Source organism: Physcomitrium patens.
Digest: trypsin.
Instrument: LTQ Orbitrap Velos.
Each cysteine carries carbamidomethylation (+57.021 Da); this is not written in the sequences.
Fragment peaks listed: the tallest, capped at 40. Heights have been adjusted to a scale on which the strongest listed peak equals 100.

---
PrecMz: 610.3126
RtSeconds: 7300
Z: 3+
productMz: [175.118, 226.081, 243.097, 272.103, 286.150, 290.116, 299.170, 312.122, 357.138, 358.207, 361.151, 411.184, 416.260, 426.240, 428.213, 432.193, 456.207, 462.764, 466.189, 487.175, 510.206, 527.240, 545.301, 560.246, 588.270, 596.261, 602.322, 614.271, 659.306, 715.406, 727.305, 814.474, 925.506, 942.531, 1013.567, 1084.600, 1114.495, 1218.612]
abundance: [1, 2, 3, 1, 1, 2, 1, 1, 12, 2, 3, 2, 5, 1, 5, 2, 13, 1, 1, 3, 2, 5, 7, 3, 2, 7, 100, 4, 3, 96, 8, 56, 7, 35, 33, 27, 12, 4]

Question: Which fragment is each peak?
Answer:
m/z 175.118: y1
m/z 416.260: y3
m/z 545.301: y4
m/z 602.322: y5
m/z 715.406: y6
m/z 358.207: y6++
m/z 814.474: y7
m/z 942.531: y8
m/z 1013.567: y9
m/z 1084.600: y10
m/z 243.097: b2
m/z 357.138: b3
m/z 456.207: b4
m/z 527.240: b5
m/z 614.271: b6
m/z 286.150: y2-NH3
m/z 925.506: y8-NH3
m/z 462.764: y8-H2O++
m/z 596.261: b6-H2O
m/z 727.305: b7-H2O
m/z 428.213: a4
m/z 272.103: internal ASM-H2O
m/z 290.116: internal ASM
m/z 299.170: internal AQV
m/z 361.151: internal ASMA

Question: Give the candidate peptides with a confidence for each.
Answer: [+42.0106]-AENVASMAAQVLGEIQR, firm, 99%